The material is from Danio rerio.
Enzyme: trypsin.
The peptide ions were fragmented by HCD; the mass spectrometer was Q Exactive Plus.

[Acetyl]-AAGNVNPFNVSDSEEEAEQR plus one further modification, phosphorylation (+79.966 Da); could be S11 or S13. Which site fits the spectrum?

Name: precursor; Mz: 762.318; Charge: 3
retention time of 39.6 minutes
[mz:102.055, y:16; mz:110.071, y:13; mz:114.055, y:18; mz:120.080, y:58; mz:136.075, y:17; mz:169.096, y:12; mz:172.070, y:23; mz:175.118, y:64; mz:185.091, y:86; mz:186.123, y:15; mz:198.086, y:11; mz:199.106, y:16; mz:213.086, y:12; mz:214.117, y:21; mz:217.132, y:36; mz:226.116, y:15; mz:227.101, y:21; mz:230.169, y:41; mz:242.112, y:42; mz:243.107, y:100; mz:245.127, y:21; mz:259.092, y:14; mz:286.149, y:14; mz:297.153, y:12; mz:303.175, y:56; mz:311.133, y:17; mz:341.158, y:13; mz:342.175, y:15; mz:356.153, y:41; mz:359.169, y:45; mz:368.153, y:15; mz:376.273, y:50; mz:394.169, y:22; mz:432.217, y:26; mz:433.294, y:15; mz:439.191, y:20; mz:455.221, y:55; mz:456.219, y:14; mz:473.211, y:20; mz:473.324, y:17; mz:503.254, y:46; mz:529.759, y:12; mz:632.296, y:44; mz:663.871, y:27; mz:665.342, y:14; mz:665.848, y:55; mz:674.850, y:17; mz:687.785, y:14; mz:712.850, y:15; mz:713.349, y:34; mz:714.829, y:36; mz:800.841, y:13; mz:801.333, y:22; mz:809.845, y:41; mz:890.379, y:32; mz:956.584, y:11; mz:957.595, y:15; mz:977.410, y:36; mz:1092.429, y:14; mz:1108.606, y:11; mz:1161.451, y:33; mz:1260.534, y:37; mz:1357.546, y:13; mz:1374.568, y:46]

The modified residue is S11: [Acetyl]-AAGNVNPFNVS[Phospho]DSEEEAEQR. The ion evidence from y8 at 977.410 and y9 at 1092.429 matches a modified S11 and not a modification on S13.

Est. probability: 99%
Ions assigned: 102.06 = immonium E; 114.06 = b1; 120.08 = immonium F; 172.07 = internal GN; 175.12 = y1; 185.09 = b2; 214.12 = a3; 217.13 = internal PF-CO; 242.11 = b3; 243.11 = internal AGN; 245.13 = internal PF; 259.09 = internal EE; 286.15 = y2-NH3; 303.18 = y2; 342.18 = internal AGNV; 356.15 = b4; 359.17 = internal NPF; 432.22 = y3; 455.22 = b5; 473.21 = internal NPFN; 503.25 = y4; 632.30 = y5; 687.79 = y12-H3PO4^2; 809.85 = y14-H3PO4^2; 890.38 = y7; 977.41 = y8; 1092.43 = y9; 1161.45 = y10-H3PO4; 1260.53 = y11-H3PO4; 1374.57 = y12-H3PO4